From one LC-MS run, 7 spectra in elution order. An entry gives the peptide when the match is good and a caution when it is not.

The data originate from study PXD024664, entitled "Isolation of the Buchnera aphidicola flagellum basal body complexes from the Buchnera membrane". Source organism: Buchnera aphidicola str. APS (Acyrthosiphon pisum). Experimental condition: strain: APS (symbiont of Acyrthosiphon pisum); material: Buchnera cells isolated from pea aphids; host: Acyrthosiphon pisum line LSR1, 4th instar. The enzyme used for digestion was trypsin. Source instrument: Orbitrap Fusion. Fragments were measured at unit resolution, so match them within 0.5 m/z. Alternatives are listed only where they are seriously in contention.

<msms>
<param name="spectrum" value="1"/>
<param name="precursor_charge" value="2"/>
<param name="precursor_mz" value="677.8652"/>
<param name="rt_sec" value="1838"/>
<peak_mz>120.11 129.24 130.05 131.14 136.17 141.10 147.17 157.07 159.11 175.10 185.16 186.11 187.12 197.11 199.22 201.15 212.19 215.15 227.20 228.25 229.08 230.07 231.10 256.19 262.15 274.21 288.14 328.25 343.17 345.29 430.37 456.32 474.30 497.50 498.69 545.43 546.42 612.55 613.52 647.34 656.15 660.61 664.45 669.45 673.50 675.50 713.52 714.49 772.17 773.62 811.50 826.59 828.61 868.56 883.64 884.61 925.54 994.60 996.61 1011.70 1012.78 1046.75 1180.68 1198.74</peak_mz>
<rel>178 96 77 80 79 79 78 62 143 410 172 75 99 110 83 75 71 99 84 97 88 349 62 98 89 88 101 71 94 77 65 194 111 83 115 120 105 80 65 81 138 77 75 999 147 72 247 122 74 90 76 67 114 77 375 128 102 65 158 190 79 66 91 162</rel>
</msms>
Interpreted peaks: no assignments
Candidate peptides: unidentified

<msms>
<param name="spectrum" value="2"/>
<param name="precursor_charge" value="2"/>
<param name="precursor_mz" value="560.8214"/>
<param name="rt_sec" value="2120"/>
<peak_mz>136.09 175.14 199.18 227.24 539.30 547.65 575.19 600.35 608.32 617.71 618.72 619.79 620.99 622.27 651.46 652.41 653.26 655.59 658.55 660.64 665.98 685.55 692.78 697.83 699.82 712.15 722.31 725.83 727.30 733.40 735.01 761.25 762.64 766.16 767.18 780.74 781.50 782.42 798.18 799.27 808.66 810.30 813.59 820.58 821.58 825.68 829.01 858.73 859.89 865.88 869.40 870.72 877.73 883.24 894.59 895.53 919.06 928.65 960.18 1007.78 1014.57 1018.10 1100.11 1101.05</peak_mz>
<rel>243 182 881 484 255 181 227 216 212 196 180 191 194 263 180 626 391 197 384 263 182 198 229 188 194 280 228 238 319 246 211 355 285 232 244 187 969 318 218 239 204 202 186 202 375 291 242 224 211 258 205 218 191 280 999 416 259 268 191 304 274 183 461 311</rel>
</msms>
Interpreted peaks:
imm Y	136.09
y_1	175.14
a_2	199.18
b_2	227.24
y_4	539.30
y_5	652.41
y_6	781.50
y_6 M+1	782.42
y_7	894.59
y_7 M+1	895.53
b_8-H2O	928.65
y_8	1007.78
Candidate peptides: {"LLIEINYSR": 0.99}
Elemental formula: C51H85N13O15; Calculated monoisotopic mass: 1119.6288 Da; Backbone bonds with an ion: 6 of 8; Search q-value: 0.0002; Order taken from the database: N6-S8

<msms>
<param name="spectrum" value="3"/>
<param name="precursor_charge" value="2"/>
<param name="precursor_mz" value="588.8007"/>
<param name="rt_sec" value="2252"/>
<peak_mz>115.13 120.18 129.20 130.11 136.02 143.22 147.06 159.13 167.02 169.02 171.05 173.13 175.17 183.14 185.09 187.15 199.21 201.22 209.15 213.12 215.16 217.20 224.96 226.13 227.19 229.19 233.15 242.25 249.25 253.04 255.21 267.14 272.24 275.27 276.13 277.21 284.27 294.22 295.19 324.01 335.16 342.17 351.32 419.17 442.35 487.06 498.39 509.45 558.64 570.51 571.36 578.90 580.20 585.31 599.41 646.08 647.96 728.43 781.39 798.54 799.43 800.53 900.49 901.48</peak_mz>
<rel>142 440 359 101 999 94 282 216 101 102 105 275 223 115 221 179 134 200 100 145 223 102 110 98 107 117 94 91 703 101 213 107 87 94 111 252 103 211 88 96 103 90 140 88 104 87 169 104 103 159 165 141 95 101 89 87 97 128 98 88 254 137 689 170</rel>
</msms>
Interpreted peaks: no assignments
Candidate peptides: no peptide assigned

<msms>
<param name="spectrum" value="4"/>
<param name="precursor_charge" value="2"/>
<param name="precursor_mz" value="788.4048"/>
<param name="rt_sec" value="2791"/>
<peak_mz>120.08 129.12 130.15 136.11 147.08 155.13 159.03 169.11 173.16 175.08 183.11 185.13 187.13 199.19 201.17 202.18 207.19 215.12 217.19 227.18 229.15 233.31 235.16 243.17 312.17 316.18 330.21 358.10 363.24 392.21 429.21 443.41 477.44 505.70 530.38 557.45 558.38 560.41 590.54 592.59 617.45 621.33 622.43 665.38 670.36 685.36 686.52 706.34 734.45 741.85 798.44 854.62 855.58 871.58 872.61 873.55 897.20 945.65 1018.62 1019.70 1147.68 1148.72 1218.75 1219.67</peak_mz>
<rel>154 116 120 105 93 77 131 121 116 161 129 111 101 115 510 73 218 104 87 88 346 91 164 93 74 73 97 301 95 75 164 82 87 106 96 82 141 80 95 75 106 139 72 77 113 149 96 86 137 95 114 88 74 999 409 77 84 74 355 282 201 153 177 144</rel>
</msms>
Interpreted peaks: no assignments
Candidate peptides: none found

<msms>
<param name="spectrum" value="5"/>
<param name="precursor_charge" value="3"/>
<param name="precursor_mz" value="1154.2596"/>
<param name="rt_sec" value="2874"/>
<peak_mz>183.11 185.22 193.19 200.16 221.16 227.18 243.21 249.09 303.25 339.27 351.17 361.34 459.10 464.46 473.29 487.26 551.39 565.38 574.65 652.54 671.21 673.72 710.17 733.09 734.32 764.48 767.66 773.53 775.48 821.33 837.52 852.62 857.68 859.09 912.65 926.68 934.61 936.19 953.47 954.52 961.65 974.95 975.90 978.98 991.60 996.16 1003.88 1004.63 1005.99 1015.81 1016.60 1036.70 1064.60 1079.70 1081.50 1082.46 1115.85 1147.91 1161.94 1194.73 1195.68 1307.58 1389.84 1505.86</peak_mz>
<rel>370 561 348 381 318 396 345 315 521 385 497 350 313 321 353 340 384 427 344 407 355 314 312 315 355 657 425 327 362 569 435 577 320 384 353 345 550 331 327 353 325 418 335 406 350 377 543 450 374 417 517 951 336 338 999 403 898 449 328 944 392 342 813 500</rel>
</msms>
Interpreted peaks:
y_3	303.25
b_3	351.17
b_5	551.39
b_13^2+	574.65
b_8	764.48
y_7	837.52
b_10	934.61
b_11	991.60
y_18^2+	1036.70
y_9	1081.50
y_9 M+1	1082.46
y_10	1194.73
y_10 M+1	1195.68
y_11	1307.58
b_15	1389.84
y_13	1505.86
Candidate peptides: {"NVHISGGVGIGGVLEPLQNNPTIIEDNC[Carbamidomethyl]FIGAR": 0.90}
Elemental formula: C150H242N44O48S; Calculated monoisotopic mass: 3459.7569 Da; Backbone bonds with an ion: 13 of 32; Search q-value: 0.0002; Order taken from the database: N1-H3, I4-S5, G6-V8, G9-I10, G12-V13, L14-E15, P16-N20, P21-T22, E25-D26, N27-I30, G31-R33

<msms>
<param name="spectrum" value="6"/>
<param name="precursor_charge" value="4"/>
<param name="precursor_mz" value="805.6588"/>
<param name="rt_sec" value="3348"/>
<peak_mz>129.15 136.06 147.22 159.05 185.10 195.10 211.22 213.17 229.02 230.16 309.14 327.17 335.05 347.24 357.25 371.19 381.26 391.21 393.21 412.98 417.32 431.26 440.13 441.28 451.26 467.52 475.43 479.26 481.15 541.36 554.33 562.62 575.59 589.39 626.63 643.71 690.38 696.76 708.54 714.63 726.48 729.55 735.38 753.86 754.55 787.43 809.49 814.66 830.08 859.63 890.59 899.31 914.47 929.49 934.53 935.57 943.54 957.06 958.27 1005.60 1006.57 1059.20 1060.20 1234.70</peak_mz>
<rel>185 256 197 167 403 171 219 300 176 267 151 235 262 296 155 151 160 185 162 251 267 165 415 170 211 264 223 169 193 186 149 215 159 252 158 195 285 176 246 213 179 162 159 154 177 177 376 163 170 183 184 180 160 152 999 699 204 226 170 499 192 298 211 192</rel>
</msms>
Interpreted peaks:
y_1-H2O	129.15
imm Y	136.06
y_1	147.22
b_2-NH3	213.17
b_2	230.16
b_3-H2O	309.14
b_3	327.17
y_3	347.24
b_4	440.13
b_4 M+1	441.28
y_4	475.43
y_5	589.39
y_6	690.38
y_17^2+	890.59
y_8	934.53
y_8 M+1	935.57
b_9	943.54
y_9	1005.60
y_9 M+1	1006.57
y_11	1234.70
Candidate peptides: {"DNPLIGYGLIVGLDGTGDQSTQAPFTNQSLK": 0.90}
Elemental formula: C141H223N37O49; Calculated monoisotopic mass: 3218.6095 Da; Backbone bonds with an ion: 13 of 30; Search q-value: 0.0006; Order taken from the database: D1-N2, I5-L9, I10-D14, G15-S20, T21-Q22, P24-F25, S29-L30

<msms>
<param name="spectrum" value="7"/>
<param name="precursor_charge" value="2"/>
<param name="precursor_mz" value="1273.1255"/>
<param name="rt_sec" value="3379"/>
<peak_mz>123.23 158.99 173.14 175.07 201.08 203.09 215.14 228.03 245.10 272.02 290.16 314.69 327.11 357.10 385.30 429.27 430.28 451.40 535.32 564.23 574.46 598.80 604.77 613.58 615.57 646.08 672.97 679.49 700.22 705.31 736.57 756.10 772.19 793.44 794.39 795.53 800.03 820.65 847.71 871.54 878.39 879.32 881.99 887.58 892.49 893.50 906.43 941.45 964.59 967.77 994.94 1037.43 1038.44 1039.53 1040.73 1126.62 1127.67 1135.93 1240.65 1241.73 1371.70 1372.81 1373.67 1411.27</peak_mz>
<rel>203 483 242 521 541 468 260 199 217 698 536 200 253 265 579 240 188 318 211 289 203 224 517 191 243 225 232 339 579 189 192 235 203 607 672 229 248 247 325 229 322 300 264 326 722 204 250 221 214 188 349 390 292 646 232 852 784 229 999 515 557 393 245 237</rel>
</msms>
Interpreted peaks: no assignments
Candidate peptides: none found